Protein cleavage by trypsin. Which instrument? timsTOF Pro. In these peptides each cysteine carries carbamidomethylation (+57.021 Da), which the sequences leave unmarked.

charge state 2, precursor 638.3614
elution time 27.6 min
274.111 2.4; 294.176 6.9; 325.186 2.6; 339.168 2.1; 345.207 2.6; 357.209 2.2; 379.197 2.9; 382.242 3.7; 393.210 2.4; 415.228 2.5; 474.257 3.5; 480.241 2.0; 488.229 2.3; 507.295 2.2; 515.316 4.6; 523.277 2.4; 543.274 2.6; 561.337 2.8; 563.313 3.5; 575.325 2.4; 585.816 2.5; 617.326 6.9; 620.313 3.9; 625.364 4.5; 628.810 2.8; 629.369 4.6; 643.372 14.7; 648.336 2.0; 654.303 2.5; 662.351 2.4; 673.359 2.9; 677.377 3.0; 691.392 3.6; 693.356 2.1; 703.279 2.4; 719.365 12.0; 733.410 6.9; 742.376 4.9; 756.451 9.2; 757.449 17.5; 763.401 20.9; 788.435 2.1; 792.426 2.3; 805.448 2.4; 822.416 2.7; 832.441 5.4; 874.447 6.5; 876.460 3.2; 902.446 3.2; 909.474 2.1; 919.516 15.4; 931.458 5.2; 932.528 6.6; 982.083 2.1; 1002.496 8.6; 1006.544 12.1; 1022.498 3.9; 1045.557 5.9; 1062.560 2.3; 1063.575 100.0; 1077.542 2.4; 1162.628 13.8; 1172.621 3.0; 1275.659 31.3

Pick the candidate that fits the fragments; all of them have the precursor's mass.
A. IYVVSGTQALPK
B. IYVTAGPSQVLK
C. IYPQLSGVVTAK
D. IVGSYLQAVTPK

Option D.

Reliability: 99%
Peak annotations:
| m/z | ion |
|---|---|
| 345.207 | y3 |
| 515.316 | y5 |
| 643.372 | y6 |
| 756.451 | y7 |
| 919.516 | y8 |
| 1006.544 | y9 |
| 1063.575 | y10 |
| 1162.628 | y11 |
| 357.209 | b4 |
| 832.441 | b8 |
| 625.364 | y6-H2O |
| 1045.557 | y10-H2O |
| 523.277 | y10-H2O 2+ |
| 629.369 | precursor-H2O 2+ |